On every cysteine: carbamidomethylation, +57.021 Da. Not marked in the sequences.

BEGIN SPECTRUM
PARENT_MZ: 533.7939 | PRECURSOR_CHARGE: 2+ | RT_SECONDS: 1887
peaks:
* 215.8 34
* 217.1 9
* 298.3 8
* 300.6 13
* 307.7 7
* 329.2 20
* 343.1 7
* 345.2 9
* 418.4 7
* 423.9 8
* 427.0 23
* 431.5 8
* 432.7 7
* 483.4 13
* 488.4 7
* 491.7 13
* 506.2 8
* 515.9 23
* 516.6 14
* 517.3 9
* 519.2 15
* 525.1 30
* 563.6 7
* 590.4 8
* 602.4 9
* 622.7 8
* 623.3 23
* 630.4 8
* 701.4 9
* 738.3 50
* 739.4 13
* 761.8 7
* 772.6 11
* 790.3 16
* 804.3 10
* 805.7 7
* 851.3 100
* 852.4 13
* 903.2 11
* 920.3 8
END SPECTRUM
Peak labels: y5 (623.3) | y6 (738.3) | y7 (851.3) | y8²⁺ (483.4) | b2 (215.8) | b3 (329.2) | b8 (920.3) | y4-NH3 (519.2) | b7-NH3 (790.3) | prec-H2O²⁺ (525.1) | y6 M+1 (739.4) | y7 M+1 (852.4)
Likeliest peptide: TNLDSYILK [99%]
Modifications: none; Calculated monoisotopic mass: 1065.5706 Da; Share of listed intensity explained: 55%; Backbone bonds with an ion: 5 of 8; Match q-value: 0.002; Protein: Alpha-N-acetylglucosaminidase (Amuc_1220, B2URG0); Protein positions: 822-830; Protein's organism: Akkermansia muciniphila; Neutral mass: 1065.573 Da

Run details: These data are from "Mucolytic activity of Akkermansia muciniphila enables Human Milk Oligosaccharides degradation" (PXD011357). organism=Akkermansia muciniphila ATCC BAA-835. The study asks whether Akkermansia muciniphila can grow on human milk and degrade human milk oligosaccharides using its mucin-degrading enzymes. Label-free proteomics compared cells grown in basal medium with purified mucin (15 h) against cells grown with 10% human milk (48 h), with 4 biological replicates each and each gel lane cut into three slices. Sample details: strain: Muc T (ATCC BAA-835); material: cells; genotype: wild type; medium: basal medium with 0.5% purified mucin; time: 15 h. Digested with trypsin. Mass spectrometer: LTQ Orbitrap. Fragmentation method: CID. MS2 resolution: low (0.5 m/z tolerance).